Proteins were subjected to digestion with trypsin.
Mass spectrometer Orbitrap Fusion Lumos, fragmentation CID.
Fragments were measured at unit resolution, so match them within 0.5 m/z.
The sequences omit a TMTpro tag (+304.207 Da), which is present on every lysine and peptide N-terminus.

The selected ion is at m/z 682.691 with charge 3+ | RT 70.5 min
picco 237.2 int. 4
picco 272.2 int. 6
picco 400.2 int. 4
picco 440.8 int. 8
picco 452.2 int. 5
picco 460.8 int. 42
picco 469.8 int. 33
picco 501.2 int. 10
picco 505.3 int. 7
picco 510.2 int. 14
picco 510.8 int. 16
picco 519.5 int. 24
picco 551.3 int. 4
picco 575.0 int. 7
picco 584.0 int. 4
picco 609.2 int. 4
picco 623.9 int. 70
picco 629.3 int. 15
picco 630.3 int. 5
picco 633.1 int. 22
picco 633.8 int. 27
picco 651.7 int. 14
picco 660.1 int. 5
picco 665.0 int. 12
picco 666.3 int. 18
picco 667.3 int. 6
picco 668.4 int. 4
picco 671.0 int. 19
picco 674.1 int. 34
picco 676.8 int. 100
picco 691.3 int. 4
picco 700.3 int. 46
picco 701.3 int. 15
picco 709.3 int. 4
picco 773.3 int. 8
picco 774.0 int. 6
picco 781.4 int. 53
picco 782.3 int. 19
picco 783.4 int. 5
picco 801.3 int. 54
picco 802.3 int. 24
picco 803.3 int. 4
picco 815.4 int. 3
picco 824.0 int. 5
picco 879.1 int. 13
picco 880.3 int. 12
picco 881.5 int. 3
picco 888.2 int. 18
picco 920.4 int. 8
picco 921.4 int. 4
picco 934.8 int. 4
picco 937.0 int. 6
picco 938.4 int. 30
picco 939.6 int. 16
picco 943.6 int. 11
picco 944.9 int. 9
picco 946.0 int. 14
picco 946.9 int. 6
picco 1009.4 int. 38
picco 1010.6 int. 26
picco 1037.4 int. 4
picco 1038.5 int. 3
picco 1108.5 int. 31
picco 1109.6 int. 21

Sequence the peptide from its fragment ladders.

Precursor at m/z 682.691 and 3+, hence neutral mass 2045.051 Da.

Here is the y series, read from the C-terminus and starting from water plus a proton (19.018):
y2 272.2: +253.2 = a gap, perhaps P + R
y3 400.2: +128.0 = Q
y4 501.2: +101.0 = T
y5 629.3: +128.1 = Q
y6 700.3: +71.0 = A
y7 801.3: +101.0 = T
y8 938.4: +137.1 = H
y9 1037.4: +99.0 = V
Spacing between the final y ion and MH+: 1008.7 = residues left unassigned

Reading from the N-terminal end, the b series starts at a proton (1.007):
b1 452.2: +451.2 = F with the terminal +304.21
b2 551.3: +99.1 = V
b3 666.3: +115.0 = D
b4 781.4: +115.1 = D
b6 1009.4: +228.0 = a gap, perhaps D + L/I, or E + V, or M + P, or N + N
b7 1108.5: +99.1 = V

Putting the steps together: FVDD<228.0>VHTAQTQ<253.2>. This is not a full sequence.

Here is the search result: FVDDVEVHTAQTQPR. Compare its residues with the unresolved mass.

Gap 228.0 -> VE (228.111)
Gap 253.2 -> PR (253.154)
The whole peptide comes to 2045.050 Da, against 2045.051 measured.

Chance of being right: 99%
Peak annotations:
272.2  y2
400.2  y3
452.2  b1
460.8  y12^3 or y8-H2O^2
469.8  y8^2
501.2  y4
510.2  y9-H2O^2
519.5  y9^2
551.3  b2
629.3  y5
630.3  y5 M+1
633.8  y11^2
665.0  b9-H2O^2
666.3  b3
667.3  b3 M+1
674.1  b9^2
676.8  parent-H2O^3
691.3  y12^2
700.3  y6
701.3  y6 M+1
709.3  b10^2
773.3  b11^2
781.4  b4
782.3  b4 M+1
801.3  y7
802.3  y7 M+1
824.0  b12^2
879.1  b13-H2O^2
888.2  b13^2
920.4  y8-H2O
938.4  y8
939.6  y8 M+1
1009.4  b6
1037.4  y9
1108.5  b7
1109.6  b7 M+1